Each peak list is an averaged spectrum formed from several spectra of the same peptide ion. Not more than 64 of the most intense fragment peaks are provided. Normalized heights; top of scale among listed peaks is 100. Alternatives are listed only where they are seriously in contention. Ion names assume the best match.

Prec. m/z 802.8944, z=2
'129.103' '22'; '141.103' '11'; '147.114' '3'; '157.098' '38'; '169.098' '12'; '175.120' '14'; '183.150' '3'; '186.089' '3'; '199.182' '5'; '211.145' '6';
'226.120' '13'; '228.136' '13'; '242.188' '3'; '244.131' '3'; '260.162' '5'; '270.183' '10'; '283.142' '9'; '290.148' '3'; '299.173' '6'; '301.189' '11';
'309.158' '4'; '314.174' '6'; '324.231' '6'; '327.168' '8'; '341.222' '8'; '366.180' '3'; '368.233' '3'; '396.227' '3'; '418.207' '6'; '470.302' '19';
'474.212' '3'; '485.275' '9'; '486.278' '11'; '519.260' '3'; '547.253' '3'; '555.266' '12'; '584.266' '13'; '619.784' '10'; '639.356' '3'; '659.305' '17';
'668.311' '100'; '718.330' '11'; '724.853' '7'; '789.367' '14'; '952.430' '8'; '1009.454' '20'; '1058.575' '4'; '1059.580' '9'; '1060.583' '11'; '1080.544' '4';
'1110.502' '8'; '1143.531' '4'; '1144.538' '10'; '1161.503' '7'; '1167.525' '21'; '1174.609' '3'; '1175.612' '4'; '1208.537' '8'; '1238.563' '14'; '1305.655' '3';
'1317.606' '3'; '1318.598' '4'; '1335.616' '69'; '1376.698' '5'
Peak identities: y1 +R 175.120, y2 +D 290.148, y3 +Q 418.207, y4 +H 555.266, y5 +Y 718.330, y6 +A 789.367, y7 +Y 952.430, y8 +G 1009.454, y9 +T 1110.502, y10 +G 1167.525, y10++ 584.266, y11 +A 1238.563, y11++ 619.784, y12 +P 1335.616, y12++ 668.311, y13++ +I 724.853, b1 +[Carbamyl]-L 157.098, b2 +I 270.183, y12-H2O 1317.606, y12-NH3 1318.598, y12-H2O++ 659.305, a1 129.103, a2 242.188, int. PA-CO 141.103, int. PA 169.098, int. IP-CO 183.150, int. IP 211.145, int. PAG 226.120, int. PAGT 327.168, int. PAGTGY 547.253
Ranking:
#1 [Carbamyl]-LIPAGTGYAYHQDR: 0.99
Molecular formula: C71H105N21O22; Theoretical neutral mass: 1603.7743 Da; Share of listed intensity explained: 70%; Backbone bonds with an ion: 13 of 13; Order taken from the database: none

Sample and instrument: Sample organism: Escherichia coli. Ion dissociation was performed by HCD.